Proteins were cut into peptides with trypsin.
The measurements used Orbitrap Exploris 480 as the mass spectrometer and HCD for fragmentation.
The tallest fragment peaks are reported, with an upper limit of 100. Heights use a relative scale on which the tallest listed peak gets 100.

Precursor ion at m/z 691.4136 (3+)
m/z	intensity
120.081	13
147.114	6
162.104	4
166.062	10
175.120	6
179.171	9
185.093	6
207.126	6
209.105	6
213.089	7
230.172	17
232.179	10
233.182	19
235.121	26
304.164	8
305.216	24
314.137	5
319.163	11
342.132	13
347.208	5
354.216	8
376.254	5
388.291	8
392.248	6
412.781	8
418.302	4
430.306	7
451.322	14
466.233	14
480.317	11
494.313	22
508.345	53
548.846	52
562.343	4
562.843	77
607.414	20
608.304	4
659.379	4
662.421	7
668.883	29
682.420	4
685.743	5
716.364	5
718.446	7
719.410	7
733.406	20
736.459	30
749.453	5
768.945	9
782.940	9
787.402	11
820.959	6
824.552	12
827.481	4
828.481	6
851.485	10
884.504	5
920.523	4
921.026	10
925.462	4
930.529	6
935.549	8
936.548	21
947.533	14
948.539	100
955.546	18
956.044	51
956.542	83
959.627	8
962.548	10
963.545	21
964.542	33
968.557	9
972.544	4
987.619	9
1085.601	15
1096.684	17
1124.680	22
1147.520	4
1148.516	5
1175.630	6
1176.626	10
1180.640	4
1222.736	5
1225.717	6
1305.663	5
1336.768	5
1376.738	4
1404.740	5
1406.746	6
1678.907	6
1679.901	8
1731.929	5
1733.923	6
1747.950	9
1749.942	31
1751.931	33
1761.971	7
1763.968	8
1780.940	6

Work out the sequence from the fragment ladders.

The precursor at m/z 691.4136 with charge 3+ has a neutral mass of 2071.219 Da.

y series, C-terminal end first, starting from the mass of water plus a proton (19.018):
y1 451.322: +432.304 = K(+304.21)
y2 508.345: +57.023 = G
y3 607.414: +99.069 = V
y4 736.459: +129.045 = E
y5 851.485: +115.026 = D
y6 948.539: +97.054 = P
y7 1085.601: +137.062 = H
End of the y ladder to MH+: 986.63 = a gap, not read here

b ions: N-terminus first, starting mass one proton (1.007):
b1 392.248: +391.241 = S with the terminal +304.21
b2 824.552: +432.304 = K(+304.21)
b3 987.619: +163.067 = Y
b4 1124.680: +137.061 = H
b6 1336.768: +212.088 = a gap consistent with D + P

The matched peptide is (tmtpro)-SK(tmtpro)YHPDEVGK(tmtpro), calculated mass 2071.188 Da.

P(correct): 0.90
Explained peaks: 948.539 [y6]; 562.843 [b4^2]; 508.345 [y2]; 736.459 [y4]; 668.883 [b6^2]; 305.216 [whole tag]; 494.313 [b3^2]; 1124.680 [b4]; 733.406 [b7^2]; 607.414 [y3]; 1096.684 [a4]; 1085.601 [y7]; 451.322 [y1]; 342.132 [PDE internal]; 824.552 [b2]; 851.485 [y5]; 782.940 [b8^2]; 987.619 [b3]; 959.627 [a3]; 412.781 [b2^2]; 718.446 [y4-H2O]; 930.529 [y6-H2O]; 392.248 [b1]; 1336.768 [b6]